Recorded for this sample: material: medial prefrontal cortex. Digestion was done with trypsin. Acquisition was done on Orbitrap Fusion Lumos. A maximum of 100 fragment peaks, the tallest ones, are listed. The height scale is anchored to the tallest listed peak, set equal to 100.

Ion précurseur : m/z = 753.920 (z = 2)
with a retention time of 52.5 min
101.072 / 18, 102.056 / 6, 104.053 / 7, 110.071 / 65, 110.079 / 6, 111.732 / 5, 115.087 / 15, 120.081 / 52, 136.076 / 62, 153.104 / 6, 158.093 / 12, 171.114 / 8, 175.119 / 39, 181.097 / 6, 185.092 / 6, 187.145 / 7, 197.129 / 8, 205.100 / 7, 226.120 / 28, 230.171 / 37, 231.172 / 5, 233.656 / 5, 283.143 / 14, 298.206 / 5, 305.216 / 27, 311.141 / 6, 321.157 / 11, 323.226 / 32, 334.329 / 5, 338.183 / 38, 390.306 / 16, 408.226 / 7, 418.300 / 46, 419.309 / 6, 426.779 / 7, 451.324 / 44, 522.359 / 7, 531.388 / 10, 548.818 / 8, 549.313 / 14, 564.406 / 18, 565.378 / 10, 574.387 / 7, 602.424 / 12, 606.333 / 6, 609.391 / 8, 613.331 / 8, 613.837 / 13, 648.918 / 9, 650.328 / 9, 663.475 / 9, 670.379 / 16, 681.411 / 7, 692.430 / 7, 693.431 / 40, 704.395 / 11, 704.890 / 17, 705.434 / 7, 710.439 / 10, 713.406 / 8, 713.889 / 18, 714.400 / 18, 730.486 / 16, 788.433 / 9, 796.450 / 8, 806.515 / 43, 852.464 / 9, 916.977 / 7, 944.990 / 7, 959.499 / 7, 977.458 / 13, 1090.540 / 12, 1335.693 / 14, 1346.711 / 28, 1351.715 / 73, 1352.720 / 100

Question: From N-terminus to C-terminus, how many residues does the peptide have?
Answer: 9 residues in total.

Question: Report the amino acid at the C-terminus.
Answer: It is arginine (R).

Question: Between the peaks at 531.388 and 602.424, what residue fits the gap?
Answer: Observed difference: 71.036. Matching residue: alanine (A). Residue mass: 71.037.

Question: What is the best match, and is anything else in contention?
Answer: {"(tmtpro)-LLAQYFEYR": "very strong"}

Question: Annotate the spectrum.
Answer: {"Imm-Y": 136.076, "Imm-F": 120.081, "b1": 418.300, "y1": 175.119, "y2": 338.183, "intact tag": 305.216, "Imm-Q": 101.072, "a1": 390.306, "b4": 730.486, "y1-NH3": 158.093, "b3": 602.424, "y2-NH3": 321.157, "b2": 531.388, "Imm-E": 102.056}
Probably co-isolated: (tmtpro)-LFQIPQISYASTSAK(tmtpro)/3 at m/z 754.77, with y1 451.324, y2 522.359, y3 609.391, b3 693.431, y4 710.439, b4 806.515